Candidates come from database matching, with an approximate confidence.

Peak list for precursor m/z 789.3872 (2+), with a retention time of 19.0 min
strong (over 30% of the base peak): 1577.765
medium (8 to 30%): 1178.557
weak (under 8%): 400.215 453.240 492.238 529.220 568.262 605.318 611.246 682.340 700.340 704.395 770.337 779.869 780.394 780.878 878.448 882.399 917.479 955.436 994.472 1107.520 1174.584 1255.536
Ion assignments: 492.238 (y4); 605.318 (y5); 704.395 (y6); 878.448 (y8); 1107.520 (y10); 1178.557 (y11); 400.215 (b5); 453.240 (b6-18); 568.262 (b7-17); 770.337 (b9-17); 955.436 (b11-18); 780.394 (p-18^2+); 780.878 (p-17^2+); 1577.765 (p)
Best match: AGSLAANDSSVITTDR, probability 0.90
Elemental formula: C63H108N20O27 | Precursor error: -6.0 ppm | Intensity explained: 90% | Cleavages seen: 6 of 15 | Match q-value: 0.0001 | Taxon: Periconia digitata | Measured neutral mass: 1576.760 Da | Residues the ladder does not order: A1-A5, N7-D8, T13-R16

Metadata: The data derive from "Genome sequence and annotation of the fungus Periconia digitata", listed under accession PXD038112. The analysed material came from Periconia digitata. Sample conditions: strain: Y3 (CNCM I-4278); material: mycelium. The proteins had been digested by trypsin. These spectra were measured on timsTOF Pro.